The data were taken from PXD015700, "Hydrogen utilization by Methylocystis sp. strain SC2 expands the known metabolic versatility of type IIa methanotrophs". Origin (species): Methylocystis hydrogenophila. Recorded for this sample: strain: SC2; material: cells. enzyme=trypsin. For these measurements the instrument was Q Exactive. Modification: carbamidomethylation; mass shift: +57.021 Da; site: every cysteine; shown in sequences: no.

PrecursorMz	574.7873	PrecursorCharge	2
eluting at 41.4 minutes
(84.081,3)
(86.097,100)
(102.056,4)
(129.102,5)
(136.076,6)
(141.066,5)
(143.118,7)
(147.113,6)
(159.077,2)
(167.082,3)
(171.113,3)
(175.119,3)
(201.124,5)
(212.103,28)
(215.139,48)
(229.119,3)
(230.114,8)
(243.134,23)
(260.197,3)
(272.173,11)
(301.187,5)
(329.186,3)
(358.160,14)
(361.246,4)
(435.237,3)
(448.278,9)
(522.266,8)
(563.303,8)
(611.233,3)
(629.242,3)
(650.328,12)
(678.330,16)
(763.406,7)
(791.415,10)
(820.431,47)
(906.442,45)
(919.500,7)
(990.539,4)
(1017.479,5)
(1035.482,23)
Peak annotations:
* 147.11 = y1
* 260.20 = y2
* 361.25 = y3
* 448.28 = y4
* 563.30 = y5
* 678.33 = y6
* 791.42 = y7
* 906.44 = y8
* 1035.48 = y9
* 243.13 = b2
* 358.16 = b3
* 129.10 = y1-H2O
* 1017.48 = y9-H2O
* 215.14 = a2
* 201.12 = int DI-CO
* 229.12 = int DI
* 84.08 = immonium K-NH3
* 86.10 = immonium L/I
* 102.06 = immonium E
Best hit: IEDIDDSTLK
Probability correct: 99%
Modifications: none | Calculated mass: 1147.5608 Da | Share of listed intensity explained: 65% | Neutral mass: 1147.560 Da | Order not shown by the fragments: none
Probable co-eluting peptide: GTAVGLQSYPR, 2+, precursor 574.81. Ions: b2 159.08, y1 175.12, b3 230.11, y2 272.17, y3 435.24, y4 522.27, y5 650.33, y6 763.41, y7 820.43, y8 919.50, y9 990.54